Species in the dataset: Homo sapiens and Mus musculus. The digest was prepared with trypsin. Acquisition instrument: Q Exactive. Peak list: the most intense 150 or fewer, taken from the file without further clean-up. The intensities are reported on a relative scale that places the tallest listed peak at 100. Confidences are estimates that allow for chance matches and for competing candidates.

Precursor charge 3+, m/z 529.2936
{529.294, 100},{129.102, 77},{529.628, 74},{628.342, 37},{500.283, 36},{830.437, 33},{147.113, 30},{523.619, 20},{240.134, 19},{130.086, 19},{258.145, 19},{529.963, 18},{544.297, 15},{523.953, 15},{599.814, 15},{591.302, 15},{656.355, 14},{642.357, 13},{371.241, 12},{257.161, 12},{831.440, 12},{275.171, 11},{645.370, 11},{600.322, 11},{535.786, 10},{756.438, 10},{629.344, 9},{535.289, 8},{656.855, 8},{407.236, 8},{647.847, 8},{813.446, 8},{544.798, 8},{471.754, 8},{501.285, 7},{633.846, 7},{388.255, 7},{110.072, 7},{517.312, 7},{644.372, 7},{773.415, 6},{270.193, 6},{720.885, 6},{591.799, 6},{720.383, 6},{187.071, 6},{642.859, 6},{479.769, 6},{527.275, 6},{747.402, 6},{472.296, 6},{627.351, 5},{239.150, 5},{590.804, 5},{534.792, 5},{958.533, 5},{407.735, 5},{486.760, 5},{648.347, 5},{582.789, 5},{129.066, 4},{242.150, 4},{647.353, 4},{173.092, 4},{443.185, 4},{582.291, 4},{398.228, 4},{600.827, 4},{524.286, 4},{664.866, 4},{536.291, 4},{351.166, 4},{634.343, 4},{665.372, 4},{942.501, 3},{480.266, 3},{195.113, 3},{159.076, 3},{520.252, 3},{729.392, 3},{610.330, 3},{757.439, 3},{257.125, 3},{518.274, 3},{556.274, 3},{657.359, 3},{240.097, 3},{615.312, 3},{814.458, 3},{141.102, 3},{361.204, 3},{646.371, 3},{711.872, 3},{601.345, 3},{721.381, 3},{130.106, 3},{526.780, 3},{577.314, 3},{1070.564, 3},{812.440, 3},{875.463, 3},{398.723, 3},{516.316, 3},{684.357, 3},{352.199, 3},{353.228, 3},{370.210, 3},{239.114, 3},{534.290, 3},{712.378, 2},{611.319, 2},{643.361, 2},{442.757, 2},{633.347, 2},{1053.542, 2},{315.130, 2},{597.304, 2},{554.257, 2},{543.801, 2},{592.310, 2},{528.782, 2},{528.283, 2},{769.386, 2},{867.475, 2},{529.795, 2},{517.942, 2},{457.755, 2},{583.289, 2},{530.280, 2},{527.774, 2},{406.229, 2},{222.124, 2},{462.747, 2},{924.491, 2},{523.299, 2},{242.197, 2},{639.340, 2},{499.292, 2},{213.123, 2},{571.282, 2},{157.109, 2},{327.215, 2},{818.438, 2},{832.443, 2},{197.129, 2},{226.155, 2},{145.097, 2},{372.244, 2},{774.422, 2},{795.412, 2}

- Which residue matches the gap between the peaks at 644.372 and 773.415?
  The difference is 129.043, which corresponds to glutamate (E), residue mass 129.043.

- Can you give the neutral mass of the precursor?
  Evaluating 3 × (m/z − 1.00728) gives 1584.859 Da.

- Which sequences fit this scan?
  RLTEQKGEQQIQK 0.99

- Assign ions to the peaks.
  529.294 -> precursor+++; 129.102 -> y1-H2O; 529.628 -> precursor+++ iso1; 628.342 -> b5; 500.283 -> b4; 830.437 -> y7; 147.113 -> y1; 523.619 -> precursor-NH3+++; 130.086 -> y1-NH3; 258.145 -> y2-NH3; 529.963 -> precursor+++ iso2; 523.953 -> precursor-NH3+++ iso1; 599.814 -> b10++; 591.302 -> b10-NH3++; 656.355 -> b11++; 371.241 -> b3; 257.161 -> y2-H2O; 831.440 -> y7 iso1; 275.171 -> y2; 535.786 -> b9++; 756.438 -> b6; 629.344 -> b5 iso1; 535.289 -> y9-NH3++; 656.855 -> b11++ iso1; 407.236 -> b7++; 647.847 -> b11-NH3++; 471.754 -> b8++; 501.285 -> b4 iso1; 388.255 -> y3; 644.372 -> y5; 773.415 -> y6; 270.193 -> b2; 720.885 -> b12++ iso1; 591.799 -> b10-NH3++ iso1; 720.383 -> b12++; 187.071 -> GE internal; 479.769 -> y8++; 527.275 -> b9-NH3++; 627.351 -> y5-NH3; 590.804 -> b10-H2O++; 534.792 -> y9-H2O++; 958.533 -> y8; 407.735 -> b7++ iso1; 648.347 -> b11-NH3++ iso1; 242.150 -> QI internal; 647.353 -> b11-H2O++; 398.228 -> b7-H2O++; 524.286 -> precursor-NH3+++ iso2; 536.291 -> b9++ iso1; 942.501 -> b8; 159.076 -> GE-CO internal; 610.330 -> b5-H2O; 757.439 -> b6 iso1; 257.125 -> QQ internal; 657.359 -> b11++ iso2; 711.872 -> b12-NH3++; 721.381 -> b12++ iso2; 130.106 -> y1-H2O iso1; 526.780 -> b9-H2O++; 1070.564 -> b9; 398.723 -> b7-NH3++; 516.316 -> y4; 353.228 -> b3-H2O; 370.210 -> b6-NH3++; 712.378 -> b12-NH3++ iso1; 611.319 -> b5-NH3; 1053.542 -> b9-NH3; 315.130 -> GEQ internal; 543.801 -> y9++; 527.774 -> b9-NH3++ iso1; 462.747 -> b8-H2O++; 924.491 -> b8-H2O; 242.197 -> a2; 499.292 -> y4-NH3; 832.443 -> y7 iso2; 372.244 -> b3 iso1; 774.422 -> y6 iso1